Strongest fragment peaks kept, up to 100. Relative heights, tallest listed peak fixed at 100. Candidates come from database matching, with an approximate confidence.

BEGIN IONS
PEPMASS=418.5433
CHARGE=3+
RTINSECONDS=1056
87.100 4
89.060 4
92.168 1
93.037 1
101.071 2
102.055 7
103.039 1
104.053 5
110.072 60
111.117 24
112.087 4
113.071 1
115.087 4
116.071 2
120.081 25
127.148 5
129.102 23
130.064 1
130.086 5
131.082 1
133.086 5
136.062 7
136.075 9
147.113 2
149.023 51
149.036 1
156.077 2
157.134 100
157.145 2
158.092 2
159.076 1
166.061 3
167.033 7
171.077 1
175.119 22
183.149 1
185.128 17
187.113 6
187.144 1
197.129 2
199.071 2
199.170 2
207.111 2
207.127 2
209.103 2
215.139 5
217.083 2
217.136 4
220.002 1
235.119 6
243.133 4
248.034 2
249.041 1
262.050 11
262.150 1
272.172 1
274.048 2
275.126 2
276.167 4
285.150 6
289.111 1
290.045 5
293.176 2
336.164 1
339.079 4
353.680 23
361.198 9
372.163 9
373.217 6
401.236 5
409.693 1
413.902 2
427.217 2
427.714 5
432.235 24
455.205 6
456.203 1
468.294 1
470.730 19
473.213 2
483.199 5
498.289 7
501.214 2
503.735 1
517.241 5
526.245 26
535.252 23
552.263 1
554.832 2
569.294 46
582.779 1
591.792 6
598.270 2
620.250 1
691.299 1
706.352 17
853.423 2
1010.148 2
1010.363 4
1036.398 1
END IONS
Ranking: {"ALESFHHAWR": 0.99}
Modified residues: none | Calculated monoisotopic mass: 1252.6101 Da | Intensity explained: 59% | Backbone bonds with an ion: 9 of 9 | Protein match: Aminopeptidase N (pepN, P37893) | Observed mass: 1252.608 Da | Order not shown by the fragments: none
Assignments: 102.055 is Imm-E | 110.072 is Imm-H | 112.087 is Imm-R-NH3 | 120.081 is Imm-F | 157.134 is a2 | 158.092 is y1-NH3 | 175.119 is y1 | 185.128 is b2 | 199.071 is int ES-H2O | 209.103 is int HA | 215.139 is int LE-CO | 217.083 is int ES | 243.133 is int LE | 275.126 is int HH | 285.150 is y4++ | 353.680 is y5++ | 361.198 is y2 | 427.217 is y6++ | 432.235 is y3 | 470.730 is y7++ | 526.245 is y8-H2O++ | 535.252 is y8++ | 552.263 is y4-NH3 | 569.294 is y4 | 591.792 is y9++ | 706.352 is y5 | 853.423 is y6

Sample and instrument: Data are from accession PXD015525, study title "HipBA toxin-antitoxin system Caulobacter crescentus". This one is from Caulobacter vibrioides NA1000. Conditions of this sample: strain: NA1000; material: cells; genotype: wild type; time: exponential phase; medium: PYE; extract: SCX fraction, IMAC phosphopeptide enrichment. Digestion protease: trypsin. The peptide ions were fragmented by HCD; the mass spectrometer was Q Exactive.